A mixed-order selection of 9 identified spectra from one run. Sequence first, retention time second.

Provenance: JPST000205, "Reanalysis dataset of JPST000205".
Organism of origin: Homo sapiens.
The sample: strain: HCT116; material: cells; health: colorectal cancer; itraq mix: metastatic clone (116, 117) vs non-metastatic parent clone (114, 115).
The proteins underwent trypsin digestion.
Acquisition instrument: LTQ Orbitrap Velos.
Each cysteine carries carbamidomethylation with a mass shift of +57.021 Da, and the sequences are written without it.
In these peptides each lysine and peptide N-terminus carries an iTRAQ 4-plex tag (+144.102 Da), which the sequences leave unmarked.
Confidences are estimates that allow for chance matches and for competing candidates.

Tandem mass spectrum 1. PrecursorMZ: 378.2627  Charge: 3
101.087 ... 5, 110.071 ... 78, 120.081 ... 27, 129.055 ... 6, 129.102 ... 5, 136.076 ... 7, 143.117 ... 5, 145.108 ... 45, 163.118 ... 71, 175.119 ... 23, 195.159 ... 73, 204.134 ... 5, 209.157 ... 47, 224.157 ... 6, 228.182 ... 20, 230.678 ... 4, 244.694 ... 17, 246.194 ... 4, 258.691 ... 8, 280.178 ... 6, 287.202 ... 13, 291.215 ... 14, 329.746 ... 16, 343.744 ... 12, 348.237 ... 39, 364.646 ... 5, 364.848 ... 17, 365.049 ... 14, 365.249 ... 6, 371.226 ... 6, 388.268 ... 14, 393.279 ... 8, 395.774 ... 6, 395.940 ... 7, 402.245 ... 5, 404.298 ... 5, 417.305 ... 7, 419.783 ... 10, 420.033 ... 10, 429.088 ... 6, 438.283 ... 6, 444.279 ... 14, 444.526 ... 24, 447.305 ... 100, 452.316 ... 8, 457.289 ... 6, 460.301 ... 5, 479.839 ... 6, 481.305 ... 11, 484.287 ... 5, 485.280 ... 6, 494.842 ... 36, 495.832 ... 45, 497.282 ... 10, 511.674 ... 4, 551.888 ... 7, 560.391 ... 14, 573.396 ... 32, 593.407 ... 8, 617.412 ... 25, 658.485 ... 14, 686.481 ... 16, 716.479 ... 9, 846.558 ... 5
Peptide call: KVGIVGK
Probability: 99%
What each peak is: y1+ +K (291.215), y2+ +G (348.237), y3+ +V (447.305), y3++ (224.157), y4+ +I (560.391), y5+ +G (617.412), y6+ +V (716.479), b1+ +K (417.305), b1++ (209.157), b2++ +V (258.691), b3+ +G (573.396), b3++ (287.202), b4+ +I (686.481), b4++ (343.744), b5++ +V (393.279), a4+ (658.485), whole tag (145.108)
Eluted at 22.2 min

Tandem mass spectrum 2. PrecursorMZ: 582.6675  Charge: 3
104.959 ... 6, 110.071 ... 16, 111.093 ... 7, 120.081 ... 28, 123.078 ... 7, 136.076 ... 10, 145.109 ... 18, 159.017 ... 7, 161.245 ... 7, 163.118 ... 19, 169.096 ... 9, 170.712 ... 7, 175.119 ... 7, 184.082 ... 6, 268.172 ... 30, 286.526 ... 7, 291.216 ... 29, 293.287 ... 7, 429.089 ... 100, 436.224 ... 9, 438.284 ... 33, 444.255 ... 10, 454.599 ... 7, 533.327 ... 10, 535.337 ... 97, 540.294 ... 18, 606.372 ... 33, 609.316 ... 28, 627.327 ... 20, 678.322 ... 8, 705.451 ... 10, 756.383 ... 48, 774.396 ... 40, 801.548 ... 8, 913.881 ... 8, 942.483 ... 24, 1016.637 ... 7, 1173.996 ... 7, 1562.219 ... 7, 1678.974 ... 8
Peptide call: TFFSFPAVVAPFK
Probability: 99%
What each peak is: y1+ +K (291.216), y2+ +F (438.284), y3+ +P (535.337), y3++ (268.172), y4+ +A (606.372), b3+ +TFF (540.294), b4+ +S (627.327), b5+ +F (774.396), b7+ +PA (942.483), b4-H2O+ (609.316), b5-H2O+ (756.383), internal PA (169.096), immonium F (120.081), whole tag (145.109)
Eluted at 122.0 min

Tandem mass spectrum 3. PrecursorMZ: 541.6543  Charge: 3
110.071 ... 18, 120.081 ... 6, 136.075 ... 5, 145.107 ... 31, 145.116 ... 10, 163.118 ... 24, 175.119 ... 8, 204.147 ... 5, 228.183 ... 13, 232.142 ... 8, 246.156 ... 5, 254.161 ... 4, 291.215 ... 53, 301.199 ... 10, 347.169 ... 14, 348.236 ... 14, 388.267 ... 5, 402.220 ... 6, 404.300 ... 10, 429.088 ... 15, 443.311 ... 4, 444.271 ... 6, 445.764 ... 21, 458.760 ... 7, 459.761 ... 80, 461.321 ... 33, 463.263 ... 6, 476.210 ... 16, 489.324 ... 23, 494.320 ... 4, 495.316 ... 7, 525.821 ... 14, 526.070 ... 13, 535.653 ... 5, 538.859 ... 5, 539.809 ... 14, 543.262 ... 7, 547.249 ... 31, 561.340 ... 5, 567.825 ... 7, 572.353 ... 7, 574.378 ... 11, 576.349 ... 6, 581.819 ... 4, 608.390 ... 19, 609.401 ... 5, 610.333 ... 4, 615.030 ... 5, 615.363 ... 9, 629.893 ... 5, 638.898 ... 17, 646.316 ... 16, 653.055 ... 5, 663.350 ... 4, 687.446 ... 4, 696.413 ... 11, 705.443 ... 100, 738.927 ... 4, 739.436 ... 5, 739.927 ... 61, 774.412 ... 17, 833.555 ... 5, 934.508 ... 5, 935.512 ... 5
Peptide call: SDEAVKPFGLK
Probability: 99%
What each peak is: y1+ +K (291.215), y2+ +L (404.300), y3+ +G (461.321), y4+ +F (608.390), y5+ +P (705.443), y6++ +K (489.324), y7++ +V (538.859), y8++ +A (574.378), y9++ +E (638.898), y10++ +D (696.413), b1+ +S (232.142), b2+ +D (347.169), b3+ +E (476.210), b4+ +A (547.249), b5+ +V (646.316), b6++ +K (459.761), b8++ +PF (581.819), b9++ +G (610.333), y3-H2O+ (443.311), y9-H2O++ (629.893), a1+ (204.147), precursor-H2O+++ (535.653), internal EAVK (572.353), immonium F (120.081), whole tag (145.107), y4+ iso1 (609.401)
Eluted at 50.1 min

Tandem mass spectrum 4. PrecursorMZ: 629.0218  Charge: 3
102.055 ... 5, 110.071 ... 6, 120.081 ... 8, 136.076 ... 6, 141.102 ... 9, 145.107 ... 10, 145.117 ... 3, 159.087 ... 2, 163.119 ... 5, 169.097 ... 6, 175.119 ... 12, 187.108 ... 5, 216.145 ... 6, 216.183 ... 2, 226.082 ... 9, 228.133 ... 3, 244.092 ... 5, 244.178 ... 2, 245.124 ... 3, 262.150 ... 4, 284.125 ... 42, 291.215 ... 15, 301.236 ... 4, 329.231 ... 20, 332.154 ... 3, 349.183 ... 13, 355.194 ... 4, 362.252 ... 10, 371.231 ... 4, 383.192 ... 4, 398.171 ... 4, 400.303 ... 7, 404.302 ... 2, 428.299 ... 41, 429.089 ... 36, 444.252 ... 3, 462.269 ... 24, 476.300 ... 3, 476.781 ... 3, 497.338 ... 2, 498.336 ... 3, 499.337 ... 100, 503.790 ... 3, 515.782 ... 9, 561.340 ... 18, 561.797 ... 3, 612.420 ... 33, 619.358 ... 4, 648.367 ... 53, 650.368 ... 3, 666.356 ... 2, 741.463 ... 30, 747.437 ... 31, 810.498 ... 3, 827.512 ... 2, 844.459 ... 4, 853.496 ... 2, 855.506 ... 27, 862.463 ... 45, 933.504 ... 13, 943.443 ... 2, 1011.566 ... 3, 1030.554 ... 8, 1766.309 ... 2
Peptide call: AIVAIENPADVSVISSR
Probability: 99%
What each peak is: y1+ +R (175.119), y2+ +S (262.150), y3+ +S (349.183), y4+ +I (462.269), y5+ +V (561.340), y6+ +S (648.367), y7+ +V (747.437), y8+ +D (862.463), y9+ +A (933.504), y10+ +P (1030.554), y10++ (515.782), b1+ +A (216.145), b2+ +I (329.231), b3+ +V (428.299), b4+ +A (499.337), b5+ +I (612.420), b6+ +E (741.463), b7+ +N (855.506), y2-NH3+ (245.124), y3-NH3+ (332.154), y4-H2O+ (444.252), y8-H2O+ (844.459), a2+ (301.236), a3+ (400.303), a7+ (827.512), internal PA-CO (141.102), internal PA (169.097), internal VS (187.108), internal EN-H2O (226.082), internal EN (244.092), internal PAD (284.125), internal PADV (383.192), internal NPAD (398.171), immonium E (102.055), whole tag (145.107)
Eluted at 82.9 min

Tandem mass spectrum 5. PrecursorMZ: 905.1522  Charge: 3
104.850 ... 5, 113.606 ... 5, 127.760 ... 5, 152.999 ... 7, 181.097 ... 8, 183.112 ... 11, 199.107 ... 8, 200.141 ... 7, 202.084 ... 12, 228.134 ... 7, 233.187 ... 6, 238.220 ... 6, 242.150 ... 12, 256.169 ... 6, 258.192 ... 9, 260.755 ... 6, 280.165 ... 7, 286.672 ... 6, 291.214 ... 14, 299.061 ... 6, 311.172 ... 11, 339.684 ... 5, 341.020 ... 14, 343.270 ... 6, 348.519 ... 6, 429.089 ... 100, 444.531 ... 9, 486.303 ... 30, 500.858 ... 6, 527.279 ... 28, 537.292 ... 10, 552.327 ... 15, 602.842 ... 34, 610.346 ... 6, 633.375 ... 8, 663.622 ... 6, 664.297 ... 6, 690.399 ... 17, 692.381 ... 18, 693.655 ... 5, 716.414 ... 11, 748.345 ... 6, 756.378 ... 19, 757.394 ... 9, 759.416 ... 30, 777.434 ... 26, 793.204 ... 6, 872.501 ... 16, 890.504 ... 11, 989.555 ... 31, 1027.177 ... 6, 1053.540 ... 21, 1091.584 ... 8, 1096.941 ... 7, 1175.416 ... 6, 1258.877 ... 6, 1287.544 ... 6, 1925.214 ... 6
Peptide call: LLDFGSLSNLQVTQPTVGM[Oxidation]NFK
Probability: 99%
What each peak is: y1+ +K (291.214), y3+ +NF (552.327), y5+ +GM[Oxidation] (756.378), y8+ +PTV (1053.540), y8++ (527.279), b1+ +L (258.192), b3+ +LD (486.303), b4+ +F (633.375), b5+ +G (690.399), b6+ +S (777.434), b7+ +L (890.504), b9+ +SN (1091.584), y5-CH4SO+ (692.381), y8-CH4SO+ (989.555), b6-H2O+ (759.416), b7-H2O+ (872.501), y5+ iso1 (757.394)
Eluted at 113.2 min

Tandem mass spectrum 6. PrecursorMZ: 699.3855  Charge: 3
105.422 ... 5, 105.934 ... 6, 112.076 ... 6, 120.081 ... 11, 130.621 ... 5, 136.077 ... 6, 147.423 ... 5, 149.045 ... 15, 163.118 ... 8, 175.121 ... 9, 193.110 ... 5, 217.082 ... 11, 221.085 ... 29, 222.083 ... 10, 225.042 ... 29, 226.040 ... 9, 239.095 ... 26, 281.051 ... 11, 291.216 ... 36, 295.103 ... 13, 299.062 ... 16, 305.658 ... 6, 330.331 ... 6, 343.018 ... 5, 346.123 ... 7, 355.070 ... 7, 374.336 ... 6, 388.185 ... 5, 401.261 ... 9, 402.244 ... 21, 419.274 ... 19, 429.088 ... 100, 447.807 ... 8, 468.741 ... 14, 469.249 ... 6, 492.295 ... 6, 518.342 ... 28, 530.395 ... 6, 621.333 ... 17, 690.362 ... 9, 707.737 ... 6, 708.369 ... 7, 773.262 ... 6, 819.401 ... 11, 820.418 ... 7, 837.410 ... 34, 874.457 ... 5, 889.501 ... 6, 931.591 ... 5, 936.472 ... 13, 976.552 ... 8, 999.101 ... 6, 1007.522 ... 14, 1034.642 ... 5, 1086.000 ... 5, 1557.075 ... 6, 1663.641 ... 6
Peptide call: AYLESEVAISEELVQK
Probability: 99%
What each peak is: y1+ +K (291.216), y2+ +Q (419.274), y3+ +V (518.342), y6+ +EEL (889.501), y7+ +S (976.552), b3+ +AYL (492.295), b4+ +E (621.333), b5+ +S (708.369), b6+ +E (837.410), b7+ +V (936.472), b8+ +A (1007.522), y2-H2O+ (401.261), y2-NH3+ (402.244), b5-H2O+ (690.362), b6-H2O+ (819.401), internal ESE (346.123), immonium Y (136.077), b6-H2O+ iso1 (820.418)
Eluted at 100.4 min

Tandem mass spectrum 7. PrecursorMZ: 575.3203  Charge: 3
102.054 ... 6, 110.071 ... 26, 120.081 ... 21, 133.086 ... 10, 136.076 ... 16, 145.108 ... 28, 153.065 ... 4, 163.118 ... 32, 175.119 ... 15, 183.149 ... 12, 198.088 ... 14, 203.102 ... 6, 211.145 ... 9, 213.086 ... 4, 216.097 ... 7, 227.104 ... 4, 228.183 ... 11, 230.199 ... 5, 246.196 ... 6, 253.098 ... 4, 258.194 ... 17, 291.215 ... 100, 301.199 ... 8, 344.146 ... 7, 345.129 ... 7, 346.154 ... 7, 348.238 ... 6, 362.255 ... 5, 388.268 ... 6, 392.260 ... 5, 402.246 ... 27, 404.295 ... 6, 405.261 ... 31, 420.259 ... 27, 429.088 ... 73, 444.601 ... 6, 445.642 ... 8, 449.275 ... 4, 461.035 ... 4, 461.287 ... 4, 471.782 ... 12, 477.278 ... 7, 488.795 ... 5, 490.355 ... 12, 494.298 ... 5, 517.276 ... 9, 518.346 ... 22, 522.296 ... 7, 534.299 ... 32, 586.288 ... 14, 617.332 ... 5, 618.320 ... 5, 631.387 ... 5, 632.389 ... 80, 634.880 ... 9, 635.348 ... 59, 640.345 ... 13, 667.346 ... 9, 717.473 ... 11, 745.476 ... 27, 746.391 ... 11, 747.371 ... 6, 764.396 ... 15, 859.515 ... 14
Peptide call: LFIGGLNTETNEK
Probability: 99%
What each peak is: y1+ +K (291.215), y2+ +E (420.259), y3+ +N (534.299), y4+ +T (635.348), y5+ +E (764.396), b1+ +L (258.194), b2+ +F (405.261), b3+ +I (518.346), b5+ +GG (632.389), b6+ +L (745.476), b7+ +N (859.515), y2-H2O+ (402.246), y3-NH3+ (517.276), y4-H2O+ (617.332), y4-NH3+ (618.320), y5-NH3+ (747.371), a1+ (230.199), a3+ (490.355), a6+ (717.473), internal NT-H2O (198.088), internal NT (216.097), immonium E (102.054), immonium F (120.081), whole tag (145.108)
Eluted at 74.0 min

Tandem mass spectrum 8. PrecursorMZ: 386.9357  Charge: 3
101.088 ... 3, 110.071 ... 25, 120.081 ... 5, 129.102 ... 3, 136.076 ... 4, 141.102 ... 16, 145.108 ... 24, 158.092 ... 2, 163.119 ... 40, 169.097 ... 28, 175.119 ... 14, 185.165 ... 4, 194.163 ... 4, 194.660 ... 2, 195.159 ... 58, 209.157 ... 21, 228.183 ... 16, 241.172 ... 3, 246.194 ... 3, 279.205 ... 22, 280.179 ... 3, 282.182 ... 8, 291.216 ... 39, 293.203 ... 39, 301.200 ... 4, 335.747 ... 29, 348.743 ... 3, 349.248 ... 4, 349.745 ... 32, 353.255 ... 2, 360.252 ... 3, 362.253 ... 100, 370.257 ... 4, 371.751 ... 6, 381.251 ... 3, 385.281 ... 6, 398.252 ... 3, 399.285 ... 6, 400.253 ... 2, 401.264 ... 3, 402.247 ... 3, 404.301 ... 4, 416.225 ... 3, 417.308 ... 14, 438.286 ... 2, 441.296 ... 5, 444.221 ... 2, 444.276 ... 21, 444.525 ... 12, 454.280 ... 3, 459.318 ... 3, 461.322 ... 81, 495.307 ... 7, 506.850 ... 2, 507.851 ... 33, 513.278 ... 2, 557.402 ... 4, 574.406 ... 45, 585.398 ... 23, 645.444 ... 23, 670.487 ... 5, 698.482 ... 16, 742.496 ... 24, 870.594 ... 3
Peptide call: KPALVAK
Probability: 99%
What each peak is: y1+ +K (291.216), y2+ +A (362.253), y3+ +V (461.322), y4+ +L (574.406), y5+ +A (645.444), y6+ +P (742.496), y6++ (371.751), b1+ +K (417.308), b1++ (209.157), b3+ +PA (585.398), b3++ (293.203), b4+ +L (698.482), b4++ (349.745), a3+ (557.402), a4+ (670.487), internal PA-CO (141.102), internal PA (169.097), internal PAL (282.182), internal PALV (381.251), whole tag (145.108)
Eluted at 23.0 min

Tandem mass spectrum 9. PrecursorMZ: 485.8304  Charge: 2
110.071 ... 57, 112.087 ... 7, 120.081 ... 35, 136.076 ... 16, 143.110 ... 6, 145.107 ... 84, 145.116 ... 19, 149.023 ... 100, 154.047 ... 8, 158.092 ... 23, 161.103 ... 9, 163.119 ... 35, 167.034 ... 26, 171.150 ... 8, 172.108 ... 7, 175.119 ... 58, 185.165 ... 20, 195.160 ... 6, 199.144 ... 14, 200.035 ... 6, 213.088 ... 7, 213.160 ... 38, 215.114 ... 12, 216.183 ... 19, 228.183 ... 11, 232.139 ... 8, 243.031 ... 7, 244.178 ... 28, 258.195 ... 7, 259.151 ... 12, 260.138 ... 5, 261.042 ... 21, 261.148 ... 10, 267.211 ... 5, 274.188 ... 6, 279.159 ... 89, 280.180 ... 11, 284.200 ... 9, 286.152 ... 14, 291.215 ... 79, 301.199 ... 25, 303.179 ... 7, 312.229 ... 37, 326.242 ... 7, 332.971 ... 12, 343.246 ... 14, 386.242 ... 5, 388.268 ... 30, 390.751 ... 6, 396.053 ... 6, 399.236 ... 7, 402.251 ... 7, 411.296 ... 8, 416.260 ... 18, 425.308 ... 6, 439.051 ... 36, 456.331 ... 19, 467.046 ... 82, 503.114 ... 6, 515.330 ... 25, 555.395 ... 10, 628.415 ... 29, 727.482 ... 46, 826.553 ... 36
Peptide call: VVLVLAGR
Probability: 99%
What each peak is: y1+ +R (175.119), y2+ +G (232.139), y3+ +A (303.179), y4+ +L (416.260), y5+ +V (515.330), y6+ +L (628.415), y7+ +V (727.482), b1+ +V (244.178), b2+ +V (343.246), b3+ +L (456.331), b4+ +V (555.395), y1-NH3+ (158.092), y2-NH3+ (215.114), y3-NH3+ (286.152), y4-NH3+ (399.236), a1+ (216.183), internal VLA (284.200), internal VLV (312.229), internal LVL (326.242), internal VLVL (425.308), immonium R-NH3 (112.087), whole tag (145.107)
Eluted at 64.9 min